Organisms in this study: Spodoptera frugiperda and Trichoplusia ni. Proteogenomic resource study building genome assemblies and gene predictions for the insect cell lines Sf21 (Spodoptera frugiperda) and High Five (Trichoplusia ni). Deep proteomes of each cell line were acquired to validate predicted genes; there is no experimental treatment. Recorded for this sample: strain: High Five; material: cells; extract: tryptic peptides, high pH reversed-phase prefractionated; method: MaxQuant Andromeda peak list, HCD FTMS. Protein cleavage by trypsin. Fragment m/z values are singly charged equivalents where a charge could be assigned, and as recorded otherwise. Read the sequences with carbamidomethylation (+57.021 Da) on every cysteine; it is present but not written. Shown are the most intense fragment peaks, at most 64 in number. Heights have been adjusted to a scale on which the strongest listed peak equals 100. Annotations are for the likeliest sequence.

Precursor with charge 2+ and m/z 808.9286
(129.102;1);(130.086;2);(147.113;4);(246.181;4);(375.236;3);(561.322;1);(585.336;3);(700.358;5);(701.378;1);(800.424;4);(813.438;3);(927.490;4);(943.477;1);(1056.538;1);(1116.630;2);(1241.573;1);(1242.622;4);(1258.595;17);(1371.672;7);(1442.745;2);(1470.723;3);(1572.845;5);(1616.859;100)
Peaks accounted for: b11 = 1258.595, b12 = 1371.672, b6 = 700.358, y1 = 147.113, b8 = 927.490, y2 = 246.181, prec-NH3++ = 800.424, y11-H2O = 1242.622, b5 = 585.336, b13 = 1470.723, b7 = 813.438, y1-NH3 = 130.086, y13-H2O = 1442.745, y1-H2O = 129.102, b9 = 1056.538, b11-NH3 = 1241.573, y5 = 561.322
Peptide candidates:
1. RSIIDDLNESDIVK [almost certain]
Explained intensity: 38%
Cleavages seen: 8 of 13
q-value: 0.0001
Observed mass: 1615.843 Da
Order not fixed by the main ion series: R1-D5, S10-D11